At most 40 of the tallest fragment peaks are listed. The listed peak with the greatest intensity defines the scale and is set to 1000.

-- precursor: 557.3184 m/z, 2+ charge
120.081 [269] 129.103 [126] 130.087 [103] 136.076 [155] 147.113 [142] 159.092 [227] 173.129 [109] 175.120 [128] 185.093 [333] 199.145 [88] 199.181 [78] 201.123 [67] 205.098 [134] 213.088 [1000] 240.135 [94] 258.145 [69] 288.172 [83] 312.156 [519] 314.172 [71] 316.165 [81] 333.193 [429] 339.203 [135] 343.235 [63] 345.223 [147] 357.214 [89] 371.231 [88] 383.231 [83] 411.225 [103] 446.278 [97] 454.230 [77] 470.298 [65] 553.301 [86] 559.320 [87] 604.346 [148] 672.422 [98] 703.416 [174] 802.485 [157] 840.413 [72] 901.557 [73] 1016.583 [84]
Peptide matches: {"PDVVVSAIWK": "very strong"}
Calculated monoisotopic mass: 1112.6230 Da; Share of listed intensity explained: 70%; Bond coverage: 8 of 9; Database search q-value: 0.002; From protein: Telomere-associated protein RIF1 (RIF1, Q5UIP0); Protein's organism: Homo sapiens; Precursor neutral mass: 1112.622 Da; Peptide ends: one end was not made by the enzyme
Peak annotations: [(129.103, "y1-H2O"), (130.087, "y1-NH3"), (147.113, "y1"), (159.092, "imm. W"), (185.093, "a2"), (199.145, "int(VV)"), (213.088, "b2"), (240.135, "int(VSA-H2O)"), (258.145, "int(VSA)"), (312.156, "b3"), (314.172, "int(DVV)"), (316.165, "y2-NH3"), (333.193, "y2"), (357.214, "int(VVSA)"), (371.231, "int(VSAI)"), (383.231, "a4"), (411.225, "b4"), (446.278, "y3"), (604.346, "y5"), (703.416, "y6"), (802.485, "y7"), (901.557, "y8"), (1016.583, "y9")]

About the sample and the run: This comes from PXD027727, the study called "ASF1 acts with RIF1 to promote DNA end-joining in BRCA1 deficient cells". The sample derives from Homo sapiens. Experimental condition: strain: HEK293T; material: cells; genotype: SFB tag knock-in at endogenous RIF1 N-terminus; treatment: bait: SFB-RIF1; extract: soluble fraction, tandem affinity purification. Proteins were subjected to digestion with trypsin. Run on Q Exactive HF, fragmented with HCD.